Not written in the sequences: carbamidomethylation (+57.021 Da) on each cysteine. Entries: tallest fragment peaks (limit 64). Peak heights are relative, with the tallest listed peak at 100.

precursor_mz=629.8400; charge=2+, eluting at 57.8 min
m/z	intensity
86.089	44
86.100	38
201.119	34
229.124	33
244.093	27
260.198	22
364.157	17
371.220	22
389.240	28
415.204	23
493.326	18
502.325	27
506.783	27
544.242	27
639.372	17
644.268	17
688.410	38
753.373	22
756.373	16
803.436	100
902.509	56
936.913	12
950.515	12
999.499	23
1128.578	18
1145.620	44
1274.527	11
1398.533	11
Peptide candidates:
#1 LDQVDWLELK	near certain
Modifications: none
Formula: C58H91N13O18
Intensity explained: 75%
Protein match: Chemotaxis regulatory protein ChePep (chePep, O25089)
Organism: Helicobacter pylori
Measured neutral mass: 1257.665 Da
Fragment annotation:
a1	86.100
a2	201.119
b2	229.124
int(DQ)	244.093
y2	260.198
y3-H2O	371.220
y3	389.240
int(DWL)	415.204
y4	502.325
y8-H2O 2+	506.783
int(DWLE)	544.242
y5	688.410
y6	803.436
y7	902.509
b8	999.499
y9-NH3	1128.578
y9	1145.620

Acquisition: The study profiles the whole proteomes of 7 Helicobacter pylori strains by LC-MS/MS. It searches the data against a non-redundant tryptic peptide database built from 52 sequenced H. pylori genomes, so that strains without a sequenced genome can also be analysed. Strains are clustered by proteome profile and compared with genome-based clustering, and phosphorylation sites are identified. Experimental condition: organism: Helicobacter pylori. Protease used: trypsin.